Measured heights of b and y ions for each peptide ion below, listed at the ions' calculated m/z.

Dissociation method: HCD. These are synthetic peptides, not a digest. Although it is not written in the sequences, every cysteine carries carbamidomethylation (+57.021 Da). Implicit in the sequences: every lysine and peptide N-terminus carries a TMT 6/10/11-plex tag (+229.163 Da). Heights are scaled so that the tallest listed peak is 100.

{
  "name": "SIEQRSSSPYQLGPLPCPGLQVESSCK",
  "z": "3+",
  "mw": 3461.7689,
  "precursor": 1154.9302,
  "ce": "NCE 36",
  "peak_mz": [317.202, 376.276, 422.248, 536.306, 552.796, 559.329, 623.338, 667.353, 682.854, 710.370, 746.883, 747.368, 795.895, 803.425, 831.936, 839.413, 843.489, 852.437, 880.462, 929.474, 937.004, 938.481, 985.531, 1065.546, 1066.540, 1104.585, 1142.583, 1179.624, 1236.646, 1263.155, 1333.698, 1364.701, 1492.759, 1493.729, 1590.782, 1605.843, 1662.865, 1873.002],
  "relInt": [8.3, 54.2, 4.2, 16.7, 4.2, 12.5, 20.8, 45.8, 12.5, 41.7, 83.3, 50.0, 25.0, 29.2, 100.0, 50.0, 8.3, 4.2, 25.0, 4.2, 58.3, 41.7, 4.2, 20.8, 41.7, 16.7, 8.3, 16.7, 16.7, 4.2, 79.2, 4.2, 8.3, 16.7, 33.3, 12.5, 8.3, 8.3],
  "annotation": ["b1", "y1", "b5++", "y2", "b8++", "b3", "y3", "y10++", "b10++", "y4", "b11++", "y11++", "y12++", "b12++", "b13++", "y5", "b5", "y13++", "b14++", "y15++", "b15++", "y6", "b16++", "b17++", "y7", "b8", "b19++", "y8", "y9", "b21++", "y10", "b10", "b11", "y11", "y12", "b12", "b13", "b15"]
}

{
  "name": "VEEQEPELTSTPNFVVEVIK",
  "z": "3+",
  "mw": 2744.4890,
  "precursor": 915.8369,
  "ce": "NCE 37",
  "peak_mz": [329.239, 376.276, 489.360, 587.324, 588.428, 715.382, 717.471, 816.539, 844.425, 1062.676, 1070.520, 1183.604, 1273.772, 1284.652, 1371.684, 1461.851, 1472.732],
  "relInt": [9.0, 64.0, 47.0, 12.0, 30.0, 23.0, 35.0, 41.0, 100.0, 5.0, 41.0, 16.0, 21.0, 7.0, 5.0, 3.0, 9.0],
  "annotation": ["b1", "y1", "y2", "b3", "y3", "b4", "y4", "y5", "b5", "y7", "b7", "b8", "y9", "b9", "b10", "y11", "b11"]
}

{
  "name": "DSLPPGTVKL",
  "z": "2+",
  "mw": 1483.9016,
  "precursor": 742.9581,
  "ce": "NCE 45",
  "peak_mz": [132.102, 345.197, 422.279, 432.229, 470.805, 489.360, 545.313, 588.428, 642.366, 689.476, 746.497, 796.440, 843.550, 897.488, 940.603, 996.556],
  "relInt": [1.0, 84.0, 4.0, 100.0, 6.0, 26.0, 34.0, 9.0, 5.0, 4.0, 10.0, 1.0, 20.0, 1.0, 22.0, 1.0],
  "annotation": ["y1", "b1", "y6++", "b2", "y7++", "y2", "b3", "y3", "b4", "y4", "y5", "b6", "y6", "b7", "y7", "b8"]
}

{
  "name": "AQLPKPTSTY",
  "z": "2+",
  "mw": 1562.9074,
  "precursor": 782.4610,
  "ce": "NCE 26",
  "peak_mz": [283.129, 301.207, 370.161, 429.266, 498.834, 511.790, 542.350, 547.360, 568.261, 597.884, 639.403, 641.400, 691.924, 925.519, 996.661, 1022.572, 1135.656, 1263.715],
  "relInt": [1.0, 31.0, 1.0, 55.0, 80.0, 3.0, 100.0, 4.0, 19.0, 36.0, 3.0, 45.0, 75.0, 5.0, 16.0, 91.0, 19.0, 16.0],
  "annotation": ["y2", "b1", "y3", "b2", "b5++", "y7++", "b3", "b6++", "y5", "b7++", "b4", "b8++", "b9++", "y6", "b5", "y7", "y8", "y9"]
}

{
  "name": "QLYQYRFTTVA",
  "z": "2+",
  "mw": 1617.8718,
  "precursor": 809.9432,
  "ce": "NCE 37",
  "peak_mz": [189.123, 290.171, 358.229, 471.313, 541.303, 614.837, 634.376, 665.361, 694.388, 715.885, 762.435, 765.419, 857.452, 925.498, 985.510, 1148.573, 1261.658],
  "relInt": [10.0, 1.0, 100.0, 49.0, 30.0, 4.0, 38.0, 12.0, 16.0, 25.0, 54.0, 16.0, 8.0, 15.0, 10.0, 18.0, 19.0],
  "annotation": ["y2", "y3", "b1", "b2", "b6++", "b7++", "b3", "b8++", "y6", "b9++", "b4", "b10++", "y7", "b5", "y8", "y9", "y10"]
}

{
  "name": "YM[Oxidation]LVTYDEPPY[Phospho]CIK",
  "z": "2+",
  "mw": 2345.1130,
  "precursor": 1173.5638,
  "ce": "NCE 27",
  "peak_mz": [376.276, 393.234, 489.360, 540.269, 649.390, 653.353, 752.421, 853.469, 989.473, 1016.532, 1086.526, 1131.559, 1215.568, 1260.602, 1330.595, 1357.655, 1493.658, 1594.706, 1693.775, 1806.859, 1970.852],
  "relInt": [38.0, 12.0, 7.0, 11.0, 7.0, 13.0, 35.0, 14.0, 6.0, 9.0, 100.0, 49.0, 19.0, 53.0, 11.0, 1.0, 8.0, 15.0, 3.0, 2.0, 2.0],
  "annotation": ["y1", "b1", "y2", "b2", "y3", "b3", "b4", "b5", "y5", "b6", "y6", "b7", "y7", "b8", "y8", "b9", "y9", "y10", "y11", "y12", "b13"]
}

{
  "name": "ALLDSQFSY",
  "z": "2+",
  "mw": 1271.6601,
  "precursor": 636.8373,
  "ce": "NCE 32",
  "peak_mz": [182.081, 269.113, 301.207, 414.291, 416.182, 527.375, 642.402, 729.434, 857.493, 1004.561, 1091.593],
  "relInt": [22.0, 31.0, 4.0, 16.0, 3.0, 24.0, 57.0, 25.0, 100.0, 19.0, 3.0],
  "annotation": ["y1", "y2", "b1", "b2", "y3", "b3", "b4", "b5", "b6", "b7", "b8"]
}

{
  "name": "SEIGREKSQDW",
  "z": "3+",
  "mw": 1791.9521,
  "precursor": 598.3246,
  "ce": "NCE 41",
  "peak_mz": [205.097, 317.202, 320.124, 386.729, 446.245, 451.251, 559.329, 616.350, 617.823, 673.396, 674.365, 738.886, 772.451, 892.473, 901.494, 1021.515, 1177.616],
  "relInt": [14.0, 23.0, 9.0, 11.0, 100.0, 5.0, 34.0, 23.0, 4.0, 7.0, 14.0, 5.0, 2.0, 8.0, 15.0, 5.0, 3.0],
  "annotation": ["y1", "b1", "y2", "b5++", "b2", "b6++", "b3", "b4", "y8++", "b8++", "y9++", "y10++", "b5", "y5", "b6", "y6", "y7"]
}

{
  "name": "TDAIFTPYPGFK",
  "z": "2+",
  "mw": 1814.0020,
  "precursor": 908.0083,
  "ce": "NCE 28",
  "peak_mz": [331.218, 376.276, 446.245, 517.282, 519.795, 523.344, 580.366, 630.366, 677.418, 777.434, 840.482, 878.482, 937.534, 975.535, 1038.582, 1138.598, 1185.651, 1292.672, 1298.735, 1369.772, 1439.741, 1484.799],
  "relInt": [15.0, 32.0, 77.0, 44.0, 1.0, 8.0, 4.0, 83.0, 100.0, 53.0, 7.0, 78.0, 94.0, 1.0, 28.0, 24.0, 28.0, 2.0, 6.0, 12.0, 3.0, 2.0],
  "annotation": ["b1", "y1", "b2", "b3", "y7++", "y2", "y3", "b4", "y4", "b5", "y5", "b6", "y6", "b7", "y7", "b8", "y8", "b10", "y9", "y10", "b11", "y11"]
}

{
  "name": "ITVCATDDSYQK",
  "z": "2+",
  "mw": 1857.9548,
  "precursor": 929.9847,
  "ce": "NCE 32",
  "peak_mz": [343.254, 376.276, 444.302, 504.334, 543.370, 667.398, 703.401, 754.430, 774.438, 869.457, 875.486, 984.484, 990.513, 1085.531, 1105.540, 1156.568, 1192.572, 1316.599, 1355.635, 1415.667, 1483.694, 1516.715],
  "relInt": [92.9, 64.3, 71.4, 35.7, 50.0, 21.4, 42.8, 100.0, 28.6, 57.1, 14.3, 21.4, 42.8, 28.6, 64.3, 28.6, 14.3, 57.1, 7.1, 21.4, 14.3, 64.3],
  "annotation": ["b1", "y1", "b2", "y2", "b3", "y3", "b4", "y4", "b5", "y5", "b6", "y6", "b7", "y7", "b8", "y8", "b9", "y9", "b10", "y10", "b11", "y11"]
}

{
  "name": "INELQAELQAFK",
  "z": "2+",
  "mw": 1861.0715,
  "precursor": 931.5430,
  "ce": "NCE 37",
  "peak_mz": [343.254, 376.276, 457.297, 523.344, 586.340, 594.381, 699.424, 722.440, 827.482, 835.524, 898.520, 964.567, 1027.562, 1035.604, 1140.646, 1163.662, 1268.705, 1276.746, 1339.742, 1405.789, 1486.810, 1519.832],
  "relInt": [57.0, 82.0, 36.0, 64.0, 100.0, 65.0, 64.0, 40.0, 81.0, 46.0, 45.0, 31.0, 80.0, 46.0, 37.0, 31.0, 34.0, 19.0, 22.0, 8.0, 11.0, 26.0],
  "annotation": ["b1", "y1", "b2", "y2", "b3", "y3", "b4", "y4", "b5", "y5", "b6", "y6", "b7", "y7", "b8", "y8", "b9", "y9", "b10", "y10", "b11", "y11"]
}